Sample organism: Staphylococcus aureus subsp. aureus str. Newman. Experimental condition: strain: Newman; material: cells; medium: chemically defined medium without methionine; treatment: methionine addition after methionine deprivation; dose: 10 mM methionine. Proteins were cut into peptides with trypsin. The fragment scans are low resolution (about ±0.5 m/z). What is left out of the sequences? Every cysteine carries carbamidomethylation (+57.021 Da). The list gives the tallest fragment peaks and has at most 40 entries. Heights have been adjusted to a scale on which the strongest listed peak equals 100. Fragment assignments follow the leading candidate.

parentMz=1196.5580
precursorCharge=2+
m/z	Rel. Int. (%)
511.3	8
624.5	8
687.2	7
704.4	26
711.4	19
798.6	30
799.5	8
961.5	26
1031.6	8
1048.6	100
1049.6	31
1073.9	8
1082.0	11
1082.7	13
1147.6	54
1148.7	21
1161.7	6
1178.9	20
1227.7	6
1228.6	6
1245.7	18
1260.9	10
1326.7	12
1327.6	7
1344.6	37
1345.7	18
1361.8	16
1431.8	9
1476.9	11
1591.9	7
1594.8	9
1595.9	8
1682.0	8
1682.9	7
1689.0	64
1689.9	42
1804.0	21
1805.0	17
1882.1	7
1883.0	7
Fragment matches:
* 511.3 = y4
* 624.5 = y5
* 687.2 = b6-NH3
* 704.4 = b6
* 711.4 = y6
* 798.6 = y7
* 799.5 = y7 M+1
* 961.5 = y8
* 1048.6 = y9
* 1049.6 = y9 M+1
* 1082.0 = y19++
* 1147.6 = y10
* 1148.7 = y10 M+1
* 1227.7 = b11-H2O
* 1245.7 = b11
* 1260.9 = y11
* 1326.7 = b12-H2O
* 1344.6 = b12
* 1345.7 = b12 M+1
* 1361.8 = y12
* 1431.8 = b13
* 1476.9 = y13
* 1591.9 = y14
* 1594.8 = b14
* 1595.9 = b14 M+1
* 1682.0 = b15
* 1682.9 = b15 M+1
* 1689.0 = y15
* 1689.9 = y15 M+1
* 1804.0 = y16
* 1805.0 = y16 M+1
* 1882.1 = b17
* 1883.0 = b17 M+1
Putative peptide: TQLDMDPDDTIVSYSSIQNNK[+8.0142], 99%
Elemental formula: C93[13C]6H158N24[15N]2O40S
Mass error: +1.0 ppm
Organism: Staphylococcus aureus
Order not fixed by the main ion series: T1-Q2, L3-M5, Q18-K21